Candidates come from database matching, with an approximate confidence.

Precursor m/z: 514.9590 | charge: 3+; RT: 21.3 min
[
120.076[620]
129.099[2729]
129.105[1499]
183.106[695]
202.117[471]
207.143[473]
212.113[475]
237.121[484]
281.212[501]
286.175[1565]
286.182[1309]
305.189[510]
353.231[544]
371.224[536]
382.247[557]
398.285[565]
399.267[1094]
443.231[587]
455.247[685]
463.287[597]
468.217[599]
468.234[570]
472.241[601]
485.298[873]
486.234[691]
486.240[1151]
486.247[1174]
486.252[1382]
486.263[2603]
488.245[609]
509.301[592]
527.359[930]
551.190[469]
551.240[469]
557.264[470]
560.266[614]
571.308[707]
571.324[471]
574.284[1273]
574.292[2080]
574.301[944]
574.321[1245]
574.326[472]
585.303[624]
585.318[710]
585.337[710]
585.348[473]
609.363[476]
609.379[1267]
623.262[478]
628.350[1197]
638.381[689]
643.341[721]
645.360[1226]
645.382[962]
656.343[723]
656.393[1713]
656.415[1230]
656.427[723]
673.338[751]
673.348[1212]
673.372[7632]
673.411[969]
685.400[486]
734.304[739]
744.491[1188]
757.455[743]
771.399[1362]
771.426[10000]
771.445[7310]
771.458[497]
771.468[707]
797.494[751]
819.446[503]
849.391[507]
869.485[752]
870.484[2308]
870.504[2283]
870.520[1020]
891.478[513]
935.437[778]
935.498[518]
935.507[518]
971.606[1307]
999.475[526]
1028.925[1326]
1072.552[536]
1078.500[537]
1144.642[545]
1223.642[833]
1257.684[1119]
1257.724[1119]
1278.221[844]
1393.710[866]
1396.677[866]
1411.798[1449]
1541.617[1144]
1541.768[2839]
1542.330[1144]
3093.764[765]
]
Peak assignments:
y7: 771.426
b6: 673.372
y8: 870.484
y6: 656.393
y3: 286.175
b13: 1411.798
int. DEKL: 486.252
b6-64: 609.379
b11: 1257.684
y4: 399.267
a6: 645.382
b5: 574.301
y5: 527.359
y9^2: 485.298
b13-18: 1393.710
b8-18: 869.485
b6-17: 656.343
y6-18: 638.381
int. VDEK: 472.241
precursor-17^3: 509.301
b4-64: 382.247
b10: 1144.642
int. EKL: 371.224
b9-17: 999.475
b5-17: 557.264
Sequence: GKIM(+15.99)QVVDEKLPGL [98%]
Precursor mass error: +4.2 ppm
Bonds covered: 8 of 13
Protein match: Acid ceramidase (ASAH1, Q13510)
Position in protein: 91-104
Taxon: Homo sapiens
Neutral mass: 1541.855 Da

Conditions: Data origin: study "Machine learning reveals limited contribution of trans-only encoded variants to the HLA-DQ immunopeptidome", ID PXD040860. This sample is of Homo sapiens origin. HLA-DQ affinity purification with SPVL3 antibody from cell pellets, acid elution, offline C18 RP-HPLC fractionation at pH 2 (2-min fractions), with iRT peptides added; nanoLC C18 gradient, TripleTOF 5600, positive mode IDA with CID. No enzymatic digestion preceded the measurement of these peptides. The experiment used TripleTOF 5600 as its mass spectrometer.